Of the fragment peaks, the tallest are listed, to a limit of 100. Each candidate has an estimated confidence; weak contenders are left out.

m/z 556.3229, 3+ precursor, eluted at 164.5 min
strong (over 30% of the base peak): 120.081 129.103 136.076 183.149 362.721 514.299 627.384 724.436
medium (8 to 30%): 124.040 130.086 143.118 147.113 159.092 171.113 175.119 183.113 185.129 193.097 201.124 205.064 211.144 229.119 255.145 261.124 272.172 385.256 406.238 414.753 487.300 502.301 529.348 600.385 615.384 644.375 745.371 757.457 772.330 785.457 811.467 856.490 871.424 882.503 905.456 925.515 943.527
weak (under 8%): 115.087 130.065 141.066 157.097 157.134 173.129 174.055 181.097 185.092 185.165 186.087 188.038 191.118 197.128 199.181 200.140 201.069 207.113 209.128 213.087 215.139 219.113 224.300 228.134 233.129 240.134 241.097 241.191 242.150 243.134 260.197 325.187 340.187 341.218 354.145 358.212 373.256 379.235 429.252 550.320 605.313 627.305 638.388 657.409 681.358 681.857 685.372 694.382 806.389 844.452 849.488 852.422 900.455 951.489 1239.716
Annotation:
  120.081 Imm-F
  143.118 a2
  157.097 SP-CO internal
  171.113 b2
  175.119 y1
  183.149 PI-CO internal
  185.092 SP internal
  191.118 FA-CO internal
  211.144 PI internal
  215.139 LE-CO internal
  219.113 FA internal
  243.134 LE internal
  255.145 y2-NH3
  272.172 y2
  340.187 PLE internal
  358.212 PIF internal
  362.721 y6(2+)
  385.256 y3
  406.238 y7(2+)
  429.252 PIFA internal
  514.299 y4
  550.320 prec-H2O(3+)
  627.384 y5
  638.388 b6
  724.436 y6
  757.457 a7
  785.457 b7
  811.467 y7
  856.490 b8
  882.503 y8
  925.515 b9-H2O
  943.527 b9
  1239.716 y11
ID: IGEKPIFASPLELPR [near certain]
Mods: none
Formula: C78H127N19O21
Theoretical neutral mass: 1665.9454 Da
Precursor error: +0.9 ppm
Precursor neutral mass: 1665.947 Da
Residues the ladder does not order: I1-G2, E3-K4, P5-I6

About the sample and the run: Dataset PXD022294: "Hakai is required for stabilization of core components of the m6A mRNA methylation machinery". The sample under study is from Drosophila melanogaster. Sample conditions: strain: S2R+; material: cells; genotype: control knockdown (lacZ dsRNA). The protease used was trypsin. The fragmentation method was HCD, and the measurements were made on Q Exactive Plus.